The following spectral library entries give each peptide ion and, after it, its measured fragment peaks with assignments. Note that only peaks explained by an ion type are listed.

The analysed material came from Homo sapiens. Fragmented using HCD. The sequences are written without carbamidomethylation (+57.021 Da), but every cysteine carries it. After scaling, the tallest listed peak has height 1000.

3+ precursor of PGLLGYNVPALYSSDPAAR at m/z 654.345
115.087[92] (int(AA-CO)), 136.076[658] (immonium Y), 141.103[121] (int(PA-CO)), 143.082[68] (int(AA)), 169.098[231] (int(PA)), 175.119[111] (y1)
214.119[60] (int(NV)), 223.108[33] (int(YS-CO)), 251.103[54] (int(YS)), 268.166[54] (b3), 282.182[97] (int(PAL)), 335.136[25] (int(GYN))
353.256[24] (a4), 381.250[56] (b4), 414.246[1000] (y4), 529.273[98] (y5), 573.343[21] (a6), 574.288[19] (y11++)
574.792[22] (y11++ 13C), 601.335[80] (b6), 616.306[230] (y6), 698.351[185] (b7-NH3), 703.339[491] (y7), 715.376[127] (b7)
786.448[26] (a8), 796.434[27] (b8-H2O), 797.420[77] (b8-NH3), 814.447[361] (b8), 848.389[21] (y8-H2O), 866.401[354] (y8)
965.516[20] (b10-NH3), 979.482[93] (y9), 982.535[286] (b10), 1050.519[78] (y10), 1095.620[163] (b11), 1147.573[158] (y11)
Confidence in the match: near certain, 99%